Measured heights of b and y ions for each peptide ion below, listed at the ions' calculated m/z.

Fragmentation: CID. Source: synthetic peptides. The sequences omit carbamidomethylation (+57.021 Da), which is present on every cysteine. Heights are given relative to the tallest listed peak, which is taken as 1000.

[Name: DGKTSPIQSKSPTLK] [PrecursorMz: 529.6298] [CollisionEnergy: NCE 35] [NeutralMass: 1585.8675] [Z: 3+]
mass;int;assignment
260.197;22;y2
293.645;78;b6^2
301.151;22;b3
337.216;11;y6^2
350.187;22;b7^2
380.732;67;y7^2
402.198;56;b4
414.217;33;b8^2
444.761;33;y8^2
458.297;67;y4
489.230;111;b5
501.303;22;y9^2
521.780;44;b10^2
545.329;189;y5
549.830;278;y10^2
565.296;22;b11^2
586.283;89;b6
593.346;322;y11^2
613.822;11;b12^2
643.869;1000;y12^2
664.346;44;b13^2
673.424;78;y6
699.367;133;b7
707.917;44;y13^2
720.888;78;b14^2
760.456;267;y7
827.426;56;b8
888.515;100;y8
914.458;33;b9
END

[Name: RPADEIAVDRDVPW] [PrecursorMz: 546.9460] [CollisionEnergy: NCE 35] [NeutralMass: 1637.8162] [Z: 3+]
mass;int;assignment
302.150;290;y2
377.198;20;b7^2
426.732;20;b8^2
479.243;20;y8^2
619.810;20;b11^2
669.344;1000;b12^2
END

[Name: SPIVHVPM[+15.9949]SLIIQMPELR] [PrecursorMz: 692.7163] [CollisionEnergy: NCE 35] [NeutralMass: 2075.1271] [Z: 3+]
mass;int;assignment
257.653;10;y4^2
288.203;40;y2
387.202;30;y6^2
397.245;20;b4
417.246;20;y3
439.234;10;b8^2
443.744;100;y7^2
482.750;20;b9^2
500.286;80;y8^2
514.298;810;y4
534.303;20;b5
539.292;410;b10^2
556.828;50;y9^2
595.834;710;b11^2
600.344;30;y10^2
633.372;40;b6
645.339;530;y5
652.376;540;b12^2
673.862;130;y11^2
716.405;540;b13^2
722.389;60;y12^2
730.425;20;b7
771.923;20;y13^2
773.397;630;y6
781.925;1000;b14^2
830.452;60;b15^2
840.452;30;y14^2
877.460;40;b8
886.482;390;y7
894.973;40;b16^2
946.528;30;y16^2
951.515;100;b17^2
964.492;10;b9
995.055;30;y17^2
999.566;190;y8
1077.576;90;b10
1190.660;150;b11
1303.744;30;b12
END

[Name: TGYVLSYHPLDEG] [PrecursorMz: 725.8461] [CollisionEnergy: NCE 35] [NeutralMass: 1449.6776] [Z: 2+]
mass;int;assignment
320.109;51;y3
322.140;231;b3
421.208;282;b4
509.753;51;b9^2
530.246;256;y5
534.292;333;b5
565.280;51;y10^2
566.295;51;b10^2
621.324;128;b6
623.809;308;b11^2
646.812;103;y11^2
667.305;256;y6
675.322;77;y12^2
688.330;641;b12^2
784.388;51;b7
830.368;308;y7
917.400;1000;y8
921.446;256;b8
1030.484;769;y9
1129.552;256;y10
1131.583;128;b10
1246.610;154;b11
END

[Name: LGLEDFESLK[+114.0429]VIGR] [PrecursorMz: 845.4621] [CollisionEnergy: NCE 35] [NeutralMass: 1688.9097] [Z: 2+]
mass;int;assignment
284.197;40;b3
345.224;370;y3
413.239;80;b4
443.777;40;y7^2
444.293;770;y4
508.298;40;y8^2
528.266;170;b5
581.833;80;y9^2
623.819;30;b10^2
639.346;200;y10^2
673.354;100;b11^2
675.335;140;b6
686.431;850;y5
703.867;270;y11^2
729.896;110;b12^2
758.406;60;b13^2
760.409;390;y12^2
788.920;550;y13^2
799.515;430;y6
804.377;390;b7
886.547;1000;y7
891.409;120;b8
1004.494;210;b9
1015.589;670;y8
1162.658;600;y9
1246.631;400;b10
1277.685;530;y10
1345.700;300;b11
1406.727;80;y11
1458.784;590;b12
1515.805;120;b13
1519.812;10;y12
END

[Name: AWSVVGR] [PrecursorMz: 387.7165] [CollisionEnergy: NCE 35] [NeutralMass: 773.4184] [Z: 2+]
mass;int;assignment
175.119;20;y1
232.140;50;y2
258.124;640;b2
259.158;90;y5^2
331.209;120;y3
345.156;60;b3
352.198;40;y6^2
430.277;100;y4
444.224;30;b4
517.309;1000;y5
543.293;20;b5
END

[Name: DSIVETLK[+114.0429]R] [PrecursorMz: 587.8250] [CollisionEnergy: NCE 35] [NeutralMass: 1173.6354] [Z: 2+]
mass;int;assignment
175.119;150;y1
203.066;30;b2
316.150;290;b3
380.719;20;y5^2
415.219;250;b4
417.257;440;y2
430.253;130;y6^2
486.795;220;y7^2
530.341;710;y3
544.261;220;b5
631.389;550;y4
645.309;80;b6
758.393;60;b7
760.431;1000;y5
859.500;610;y6
972.584;20;y7
1000.531;80;b8
END

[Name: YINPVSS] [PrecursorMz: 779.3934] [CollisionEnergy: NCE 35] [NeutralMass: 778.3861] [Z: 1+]
mass;int;assignment
277.155;40;b2
389.203;1000;y4
391.198;270;b3
488.250;80;b4
503.246;530;y5
587.319;690;b5
674.351;800;b6
END

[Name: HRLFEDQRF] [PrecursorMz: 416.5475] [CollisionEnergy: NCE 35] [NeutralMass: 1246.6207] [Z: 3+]
mass;int;assignment
147.587;20;b2^2
166.086;130;y1
204.129;20;b3^2
277.664;90;b4^2
294.167;60;b2
322.187;30;y2
342.185;150;b5^2
399.698;1000;b6^2
407.251;190;b3
450.246;400;y3
463.728;20;b7^2
541.778;80;b8^2
554.320;30;b4
555.788;80;y8^2
565.273;100;y4
683.362;20;b5
694.315;40;y5
798.389;10;b6
END

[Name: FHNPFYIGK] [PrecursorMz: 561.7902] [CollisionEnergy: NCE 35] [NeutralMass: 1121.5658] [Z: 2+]
mass;int;assignment
204.134;50;y2
285.135;860;b2
317.218;40;y3
399.178;300;b3
480.282;60;y4
488.737;370;b8^2
627.350;20;y5
643.299;20;b5
724.403;620;y6
806.362;50;b6
838.446;1000;y7
919.446;100;b7
975.505;20;y8
976.468;50;b8
END

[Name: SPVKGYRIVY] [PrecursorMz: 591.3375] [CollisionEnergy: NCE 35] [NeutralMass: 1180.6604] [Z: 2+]
mass;int;assignment
185.092;40;b2
235.142;20;b5^2
281.150;10;y2
284.160;120;b3
385.713;10;y6^2
394.724;90;b7^2
412.255;70;b4
449.761;180;y7^2
451.266;80;b8^2
469.277;80;b5
499.295;170;y8^2
500.801;580;b9^2
547.821;170;y9^2
550.335;100;y4
632.340;40;b6
713.398;110;y5
770.420;1000;y6
788.441;40;b7
898.515;380;y7
901.525;40;b8
997.583;80;y8
1000.594;20;b9
END